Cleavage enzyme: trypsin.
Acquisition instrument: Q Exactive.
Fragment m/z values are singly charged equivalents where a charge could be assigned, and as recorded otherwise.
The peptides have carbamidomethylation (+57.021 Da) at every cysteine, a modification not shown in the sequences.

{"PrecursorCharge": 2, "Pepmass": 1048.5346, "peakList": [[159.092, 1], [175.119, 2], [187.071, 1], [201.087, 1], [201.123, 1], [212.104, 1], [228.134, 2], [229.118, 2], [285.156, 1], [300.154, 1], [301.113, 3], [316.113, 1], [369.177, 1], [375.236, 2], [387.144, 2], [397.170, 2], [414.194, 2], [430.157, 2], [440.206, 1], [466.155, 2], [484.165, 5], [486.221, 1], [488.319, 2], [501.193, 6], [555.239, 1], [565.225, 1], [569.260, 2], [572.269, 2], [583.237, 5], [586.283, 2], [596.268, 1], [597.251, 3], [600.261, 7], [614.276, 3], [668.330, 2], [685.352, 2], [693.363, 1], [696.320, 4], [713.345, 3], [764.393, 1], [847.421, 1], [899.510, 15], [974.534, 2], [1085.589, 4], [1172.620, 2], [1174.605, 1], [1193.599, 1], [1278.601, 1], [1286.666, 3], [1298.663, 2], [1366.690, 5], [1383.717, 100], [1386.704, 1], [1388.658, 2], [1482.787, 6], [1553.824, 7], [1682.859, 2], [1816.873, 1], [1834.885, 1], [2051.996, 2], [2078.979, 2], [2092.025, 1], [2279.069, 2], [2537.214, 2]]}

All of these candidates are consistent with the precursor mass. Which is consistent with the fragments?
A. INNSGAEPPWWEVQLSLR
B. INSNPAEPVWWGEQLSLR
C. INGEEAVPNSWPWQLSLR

C, namely INGEEAVPNSWPWQLSLR. Matching b and y ions: 5 for A, 5 for B and 16 for C.

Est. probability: 99%
Fragment annotation:
y11 1383.717
y7 899.510
y13 1553.824
y12 1482.787
y11-NH3 1366.690
y8 1085.589
b7-NH3 696.320
b6 614.276
b6-NH3 597.251
b7 713.345
y10 1286.666
int. NGE 301.113
y3 375.236
y9 1172.620
int. NGEE 430.157
y1 175.119
y4 488.319
y14 1682.859
a6 586.283
b4 414.194
b2 228.134
a7 685.352
b4-NH3 397.170
int. EAV 300.154
int. GE 187.071
immonium W 159.092
b6-H2O 596.268
int. GEE 316.113
b3 285.156
int. LS 201.123
int. EA 201.087
int. PN 212.104